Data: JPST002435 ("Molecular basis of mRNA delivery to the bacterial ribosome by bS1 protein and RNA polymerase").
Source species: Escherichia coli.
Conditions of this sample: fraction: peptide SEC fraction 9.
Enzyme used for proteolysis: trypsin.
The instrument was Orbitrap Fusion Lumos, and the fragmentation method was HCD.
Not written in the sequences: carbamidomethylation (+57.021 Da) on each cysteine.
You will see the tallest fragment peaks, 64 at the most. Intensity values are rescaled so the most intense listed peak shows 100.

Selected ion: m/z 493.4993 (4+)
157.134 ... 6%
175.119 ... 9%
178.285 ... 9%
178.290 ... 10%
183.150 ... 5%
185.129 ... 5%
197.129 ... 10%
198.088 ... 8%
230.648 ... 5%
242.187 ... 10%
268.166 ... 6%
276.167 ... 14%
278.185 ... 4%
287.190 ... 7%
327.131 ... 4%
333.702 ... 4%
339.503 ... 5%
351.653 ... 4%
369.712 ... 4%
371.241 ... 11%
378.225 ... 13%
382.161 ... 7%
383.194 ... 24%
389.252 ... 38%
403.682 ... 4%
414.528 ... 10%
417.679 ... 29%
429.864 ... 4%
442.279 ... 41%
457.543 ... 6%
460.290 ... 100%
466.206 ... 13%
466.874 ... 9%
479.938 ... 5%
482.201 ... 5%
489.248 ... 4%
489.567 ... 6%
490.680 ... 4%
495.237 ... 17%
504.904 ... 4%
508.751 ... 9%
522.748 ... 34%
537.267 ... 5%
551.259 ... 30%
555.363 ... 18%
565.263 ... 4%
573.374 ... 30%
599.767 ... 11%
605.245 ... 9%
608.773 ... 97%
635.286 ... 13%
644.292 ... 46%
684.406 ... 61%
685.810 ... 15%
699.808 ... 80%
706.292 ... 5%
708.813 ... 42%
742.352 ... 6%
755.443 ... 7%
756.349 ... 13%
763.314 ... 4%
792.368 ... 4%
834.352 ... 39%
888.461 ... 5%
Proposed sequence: AGTHDSHGAPLGDAE[Dehydrated]IALTR
Estimated confidence: high, 90%
Mods: dehydration on E15 | Precursor error: +3.8 ppm | Matched intensity: 79% | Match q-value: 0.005 | Source protein: Transketolase 1 (tktA, P27302) | Protein positions: 255-274 | Neutral mass: 1969.968 Da
Annotation: int(IA-CO) 157.134, y(1) 175.119, int(IA) 185.129, y(4)^2 230.648, int(PLG) 268.166, y(2) 276.167, y(5)-H2O^2 278.185, y(5)^2 287.190, y(6)-H2O^2 333.702, y(7)-NH3^2 369.712, y(3)-H2O 371.241, y(7)^2 378.225, b(8)^2 382.161, int(PLGD) 383.194, y(3) 389.252, b(9)^2 417.679, b(14)^3 429.864, y(4)-H2O 442.279, y(4) 460.290, b(10)^2 466.206, b(15)^3 466.874, b(5) 482.201, b(11)^2 522.748, b(12)^2 551.259, y(5)-H2O 555.363, int(PLGDAE[Dehydrated]) 565.263, y(5) 573.374, b(13)-H2O^2 599.767, b(13)^2 608.773, b(14)-H2O^2 635.286, b(14)^2 644.292, y(6) 684.406, b(15)^2 699.808, b(7) 706.292, y(7) 755.443, b(16)^2 756.349, b(8) 763.314, b(9) 834.352